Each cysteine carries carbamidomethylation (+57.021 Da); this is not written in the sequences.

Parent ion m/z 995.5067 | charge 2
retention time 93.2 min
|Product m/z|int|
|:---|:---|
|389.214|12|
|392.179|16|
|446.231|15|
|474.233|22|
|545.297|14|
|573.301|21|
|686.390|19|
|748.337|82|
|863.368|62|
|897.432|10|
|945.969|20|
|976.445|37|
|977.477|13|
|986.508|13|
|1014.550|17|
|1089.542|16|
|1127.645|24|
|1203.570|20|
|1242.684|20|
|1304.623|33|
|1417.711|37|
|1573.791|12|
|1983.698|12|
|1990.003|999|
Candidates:
1. VPGYGVITNIIN[+0.9840]GGLECGR, probability 99%
Modified residues: deamidation on N12
Calculated monoisotopic mass: 1988.9990 Da
Error: -0.1 ppm
Neutral mass: 1988.999 Da
Assigned peaks:
b5+ 474.23
b6+ 573.30
b7+ 686.39
y7+ 748.34
y8+ 863.37
y17++ 897.43
y18++ 945.97
y9+ 976.45
prec-H2O++ 986.51
b10+ 1014.55
y10+ 1089.54
b11+ 1127.65
y11+ 1203.57
b12+ 1242.68
y12+ 1304.62
y13+ 1417.71
y15+ 1573.79
prec+ 1990.00

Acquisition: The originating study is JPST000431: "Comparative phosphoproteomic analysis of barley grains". The study asks how abscisic acid signalling through protein phosphorylation changes during after-ripening, when barley seed dormancy is lost. Phosphoproteomes of embryos from barley grains were compared. Embryos isolated from barley seeds; protein extraction, trypsin digestion, phosphopeptide enrichment by HAMMOC (hydroxy acid-modified metal oxide chromatography); LC-MS/MS on a TripleTOF 5600. Experimental condition: organism: Hordeum vulgare; material: seed embryo; extract: phosphopeptide enrichment (HAMMOC). Digested with trypsin. Instrument | TripleTOF 5600.